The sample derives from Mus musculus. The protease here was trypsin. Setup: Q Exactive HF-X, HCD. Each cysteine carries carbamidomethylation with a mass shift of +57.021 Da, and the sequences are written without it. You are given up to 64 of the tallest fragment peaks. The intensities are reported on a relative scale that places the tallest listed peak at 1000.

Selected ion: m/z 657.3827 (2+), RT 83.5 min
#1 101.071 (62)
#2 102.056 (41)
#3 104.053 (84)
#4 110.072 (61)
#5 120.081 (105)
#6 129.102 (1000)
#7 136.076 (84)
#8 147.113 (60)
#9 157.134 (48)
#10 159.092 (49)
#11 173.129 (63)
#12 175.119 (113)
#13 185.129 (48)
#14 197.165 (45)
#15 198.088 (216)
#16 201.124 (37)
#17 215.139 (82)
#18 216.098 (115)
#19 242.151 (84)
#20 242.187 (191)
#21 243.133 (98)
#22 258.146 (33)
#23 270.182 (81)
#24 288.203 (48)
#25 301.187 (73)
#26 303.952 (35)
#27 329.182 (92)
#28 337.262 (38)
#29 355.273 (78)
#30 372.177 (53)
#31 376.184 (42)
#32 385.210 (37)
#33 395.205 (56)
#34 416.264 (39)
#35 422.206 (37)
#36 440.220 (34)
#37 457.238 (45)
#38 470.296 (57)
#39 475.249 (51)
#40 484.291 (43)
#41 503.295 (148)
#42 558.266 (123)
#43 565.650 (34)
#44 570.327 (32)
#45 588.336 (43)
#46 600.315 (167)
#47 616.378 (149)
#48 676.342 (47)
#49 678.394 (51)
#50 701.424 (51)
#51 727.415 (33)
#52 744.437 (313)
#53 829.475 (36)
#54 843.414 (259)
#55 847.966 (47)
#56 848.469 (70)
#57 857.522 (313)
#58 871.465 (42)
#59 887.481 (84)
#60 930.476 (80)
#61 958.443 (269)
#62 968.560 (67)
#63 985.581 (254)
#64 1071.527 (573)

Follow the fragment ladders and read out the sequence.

Taking the precursor at m/z 657.3827 with its charge of 2+, we get a neutral mass of 1312.751 Da.

y ions in order from the C-terminus, measured from water plus a proton (19.018):
y1 175.119: +156.101 = R
y2 288.203: +113.084 = L/I
y3 416.264: +128.061 = Q
y4 503.295: +87.031 = S
y5 616.378: +113.083 = L/I
y6 744.437: +128.059 = Q
y7 857.522: +113.085 = L/I
y8 985.581: +128.059 = Q
Gap from the last y ion to MH+: 328.18 = an open gap

b ladder as read from the N-terminus, with a proton (1.007) as the base:
b ion 216.098: +215.091 = perhaps N + T, or Q + S (order unknown)
b ion 329.182: +113.084 = L/I
b ion 457.238: +128.056 = Q
b ion 570.327: +113.089 = L/I

Partial sequence: [gap 215.091]LQLQLSQLR. Leu and Ile weigh the same, so both are written L.

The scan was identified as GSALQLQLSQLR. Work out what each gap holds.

- GSA: calculated 215.091, observed 215.091
The peptide's calculated mass is 1312.746 Da.

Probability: 99%
Ion assignments: {"101.071": "immonium Q", "175.119": "y1", "198.088": "b3-H2O", "216.098": "b3", "288.203": "y2", "301.187": "a4", "329.182": "b4", "416.264": "y3", "457.238": "b5", "484.291": "y8-H2O++", "503.295": "y4", "570.327": "b6", "616.378": "y5", "727.415": "y6-NH3", "744.437": "y6", "857.522": "y7", "968.560": "y8-NH3", "985.581": "y8"}
Looks chimeric with: LKLDWVYGYR (2+), giving b2 242.187, b3 355.273, y3 395.205, b4 470.296, y4 558.266, y6 843.414, y7 958.443, y8 1071.527